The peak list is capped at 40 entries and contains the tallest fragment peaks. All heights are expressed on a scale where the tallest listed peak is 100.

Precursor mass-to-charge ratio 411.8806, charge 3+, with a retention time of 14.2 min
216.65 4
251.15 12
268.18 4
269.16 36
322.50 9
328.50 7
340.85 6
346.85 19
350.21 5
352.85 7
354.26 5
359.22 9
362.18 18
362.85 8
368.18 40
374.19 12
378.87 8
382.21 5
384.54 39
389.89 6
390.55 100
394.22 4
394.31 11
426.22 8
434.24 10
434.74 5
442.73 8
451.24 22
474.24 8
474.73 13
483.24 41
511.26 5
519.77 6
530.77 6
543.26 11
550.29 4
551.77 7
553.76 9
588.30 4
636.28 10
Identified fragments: y2-18 (251.15), y2 (269.16), b5^2 (382.21), precursor-64^3 (390.55), b7-18^2 (474.24), b7-17^2 (474.73), b7^2 (483.24), b8-17^2 (543.26), b8^2 (551.77)
Proposed sequence: RRFM(ox)RSDHL
Conf.: 90%
PTMs: oxidation on M4 | Formula: C51H84N20O14S | Calculated monoisotopic mass: 1232.6197 Da | Explained intensity: 42% | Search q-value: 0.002

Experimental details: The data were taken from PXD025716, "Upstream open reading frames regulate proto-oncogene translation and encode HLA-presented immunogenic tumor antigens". The sample was sourced from Homo sapiens. Sample details: material: CD34-enriched hematopoietic progenitor cells from mobilized blood; clinical group: benign (no hematological malignancy); extract: HLA class I peptides (W6/32 immunoaffinity); method: nano-LC-MS/MS, Orbitrap Fusion Lumos, CID, positive. The experiment did not involve protease digestion of the sample. Fragmented by CID.